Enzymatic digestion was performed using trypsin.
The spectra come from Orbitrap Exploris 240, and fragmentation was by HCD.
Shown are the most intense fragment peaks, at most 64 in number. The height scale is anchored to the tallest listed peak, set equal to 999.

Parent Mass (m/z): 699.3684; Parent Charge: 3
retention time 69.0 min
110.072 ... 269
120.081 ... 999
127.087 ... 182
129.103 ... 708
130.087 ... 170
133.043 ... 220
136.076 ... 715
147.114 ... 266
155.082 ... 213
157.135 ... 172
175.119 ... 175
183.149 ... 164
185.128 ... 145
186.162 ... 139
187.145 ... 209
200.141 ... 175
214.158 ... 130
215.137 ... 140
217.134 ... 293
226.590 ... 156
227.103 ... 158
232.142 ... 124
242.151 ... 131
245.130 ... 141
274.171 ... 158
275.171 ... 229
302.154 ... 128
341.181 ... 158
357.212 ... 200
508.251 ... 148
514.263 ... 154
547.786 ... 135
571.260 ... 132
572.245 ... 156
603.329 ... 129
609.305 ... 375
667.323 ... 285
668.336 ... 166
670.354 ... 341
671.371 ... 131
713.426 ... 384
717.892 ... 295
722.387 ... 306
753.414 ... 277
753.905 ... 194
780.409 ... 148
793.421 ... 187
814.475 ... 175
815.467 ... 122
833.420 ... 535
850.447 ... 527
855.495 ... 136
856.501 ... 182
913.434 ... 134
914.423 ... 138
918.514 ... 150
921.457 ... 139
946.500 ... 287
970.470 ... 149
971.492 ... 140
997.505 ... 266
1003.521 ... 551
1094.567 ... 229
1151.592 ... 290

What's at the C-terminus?
R = arginine.

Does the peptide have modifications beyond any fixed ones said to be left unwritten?
No, none to report.

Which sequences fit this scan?
1) RIENGVYLGPFGALTFEGR (near certain)

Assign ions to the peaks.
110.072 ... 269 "unknown"
120.081 ... 999 "F immonium"
127.087 ... 182 "b2-17(2+)"
129.103 ... 708 "unknown"
130.087 ... 170 "unknown"
133.043 ... 220 "unknown"
136.076 ... 715 "Y immonium"
147.114 ... 266 "unknown"
155.082 ... 213 "unknown"
157.135 ... 172 "unknown"
175.119 ... 175 "y1"
183.149 ... 164 "unknown"
185.128 ... 145 "unknown"
186.162 ... 139 "unknown"
187.145 ... 209 "unknown"
200.141 ... 175 "unknown"
214.158 ... 130 "unknown"
215.137 ... 140 "unknown"
217.134 ... 293 "unknown"
226.590 ... 156 "unknown"
227.103 ... 158 "unknown"
232.142 ... 124 "y2"
242.151 ... 131 "int. GAL"
245.130 ... 141 "unknown"
274.171 ... 158 "unknown"
275.171 ... 229 "unknown"
302.154 ... 128 "unknown"
341.181 ... 158 "unknown"
357.212 ... 200 "unknown"
508.251 ... 148 "y4"
514.263 ... 154 "unknown"
547.786 ... 135 "y10(2+)"
571.260 ... 132 "unknown"
572.245 ... 156 "unknown"
603.329 ... 129 "unknown"
609.305 ... 375 "y5"
667.323 ... 285 "unknown"
668.336 ... 166 "unknown"
670.354 ... 341 "unknown"
671.371 ... 131 "unknown"
713.426 ... 384 "unknown"
717.892 ... 295 "unknown"
722.387 ... 306 "y6"
753.414 ... 277 "unknown"
753.905 ... 194 "unknown"
780.409 ... 148 "unknown"
793.421 ... 187 "y7"
814.475 ... 175 "unknown"
815.467 ... 122 "unknown"
833.420 ... 535 "y8-17"
850.447 ... 527 "y8"
855.495 ... 136 "unknown"
856.501 ... 182 "unknown"
913.434 ... 134 "unknown"
914.423 ... 138 "unknown"
918.514 ... 150 "unknown"
921.457 ... 139 "unknown"
946.500 ... 287 "unknown"
970.470 ... 149 "unknown"
971.492 ... 140 "unknown"
997.505 ... 266 "y9"
1003.521 ... 551 "unknown"
1094.567 ... 229 "y10"
1151.592 ... 290 "y11"

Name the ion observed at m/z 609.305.
The ion y5 accounts for m/z 609.305: the last 5 residues (TFEGR), charge 1+.